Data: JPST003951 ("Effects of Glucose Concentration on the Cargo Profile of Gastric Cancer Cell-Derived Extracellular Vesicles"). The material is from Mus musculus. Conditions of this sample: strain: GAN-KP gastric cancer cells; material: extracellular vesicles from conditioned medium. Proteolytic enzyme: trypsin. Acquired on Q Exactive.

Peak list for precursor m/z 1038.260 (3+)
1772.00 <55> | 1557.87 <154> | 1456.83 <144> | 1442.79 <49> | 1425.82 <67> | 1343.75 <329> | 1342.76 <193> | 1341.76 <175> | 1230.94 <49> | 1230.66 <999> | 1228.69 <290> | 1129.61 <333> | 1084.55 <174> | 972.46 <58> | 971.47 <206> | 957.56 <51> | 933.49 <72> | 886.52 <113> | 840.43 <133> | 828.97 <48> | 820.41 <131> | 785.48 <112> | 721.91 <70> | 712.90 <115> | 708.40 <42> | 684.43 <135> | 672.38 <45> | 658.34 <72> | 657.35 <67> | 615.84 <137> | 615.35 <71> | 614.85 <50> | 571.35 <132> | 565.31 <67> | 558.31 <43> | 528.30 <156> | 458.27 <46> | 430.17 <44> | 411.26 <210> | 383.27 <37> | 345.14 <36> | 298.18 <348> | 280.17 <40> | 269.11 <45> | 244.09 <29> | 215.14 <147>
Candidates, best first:
  KVTEILTTAGDVITLTIIPTVIYEHMIK (confident, 99%)
Chemical formula: C143H242N32O42S | Monoisotopic mass: 3111.7505 Da | Backbone bonds with an ion: 18 of 27 | Protein: Syntenin-2 (Sdcbp2, Q99JZ0) | Protein positions: 247-274 | Protein's organism: Mus musculus | Observed mass: 3111.758 Da
Peak annotations: internal-LT (215.14) | internal-AGD (244.09) | internal-HM (269.11) | internal-PTV-H2O (280.17) | internal-PTV (298.18) | internal-TAGD (345.14) | internal-IPTV (411.26) | internal-YEH (430.17) | b4 (458.27) | y4 (528.30) | b11^2+ (565.31) | b5 (571.35) | b12^2+ (614.85) | b12^2+ isotope (615.35) | y10^2+ (615.84) | y5 (657.35) | y11^2+ (672.38) | b6 (684.43) | b14-H2O^2+ (712.90) | b14^2+ (721.91) | b7 (785.48) | y6 (820.41) | b16^2+ (828.97) | b8 (886.52) | y7 (933.49) | b9 (957.56) | b11 (1129.61) | b12 (1228.69) | y10 (1230.66) | b13 (1341.76) | b13 isotope (1342.76) | y11 (1343.75) | b14 (1442.79) | y12 (1456.83) | y13 (1557.87) | y15 (1772.00)